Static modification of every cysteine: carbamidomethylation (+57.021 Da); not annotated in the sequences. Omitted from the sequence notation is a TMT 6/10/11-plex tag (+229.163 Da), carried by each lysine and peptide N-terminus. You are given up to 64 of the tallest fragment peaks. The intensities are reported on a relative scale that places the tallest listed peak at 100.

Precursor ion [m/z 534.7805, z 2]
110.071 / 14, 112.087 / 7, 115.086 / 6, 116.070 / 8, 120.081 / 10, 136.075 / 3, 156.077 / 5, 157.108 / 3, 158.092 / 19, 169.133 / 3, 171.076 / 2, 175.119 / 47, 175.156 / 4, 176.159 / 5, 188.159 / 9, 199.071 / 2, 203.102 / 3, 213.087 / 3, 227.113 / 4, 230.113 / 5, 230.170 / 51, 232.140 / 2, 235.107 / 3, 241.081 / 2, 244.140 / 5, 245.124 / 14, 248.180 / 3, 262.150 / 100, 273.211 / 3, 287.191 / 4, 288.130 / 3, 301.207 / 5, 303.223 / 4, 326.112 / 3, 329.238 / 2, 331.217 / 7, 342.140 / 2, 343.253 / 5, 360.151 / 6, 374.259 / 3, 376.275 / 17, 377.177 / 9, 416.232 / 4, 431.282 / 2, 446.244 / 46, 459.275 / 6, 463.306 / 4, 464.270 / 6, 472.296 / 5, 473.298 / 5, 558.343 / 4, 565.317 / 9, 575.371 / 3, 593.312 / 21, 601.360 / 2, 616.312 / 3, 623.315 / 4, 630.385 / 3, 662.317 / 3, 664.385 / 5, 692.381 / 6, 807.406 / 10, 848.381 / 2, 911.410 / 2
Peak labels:
y1	175.119
y2	262.150
y3	377.177
y5	623.315
b1	331.217
b2	446.244
b3	593.312
b4	692.381
b5	807.406
y1-H2O	157.108
y1-NH3	158.092
y2-H2O	244.140
y2-NH3	245.124
y3-NH3	360.151
y4-NH3^2	230.113
a1	303.223
a3	565.317
a4	664.385
immonium R-NH3	112.087
immonium F	120.081
tag ion	230.170
Peptide call: TDFVN(+0.98)SR
How sure: 0.99
Also possible: none
Mods: deamidation on N5; Elemental formula: C43[13C]4H74N11[15N]O16; Theoretical neutral mass: 1067.5450 Da; Explained intensity: 68%; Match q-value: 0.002; Source protein: Plakophilin-2 (PKP2, Q99959); Position in protein: 865-871; Taxon: Homo sapiens

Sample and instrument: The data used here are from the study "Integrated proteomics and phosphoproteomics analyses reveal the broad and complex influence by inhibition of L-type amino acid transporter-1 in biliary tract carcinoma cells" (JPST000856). Species sampled: Homo sapiens. Sample details: strain: KKU-213; material: biliary tract cancer cells; extract: whole proteome. The proteins were cleaved with trypsin. Source instrument: Q Exactive.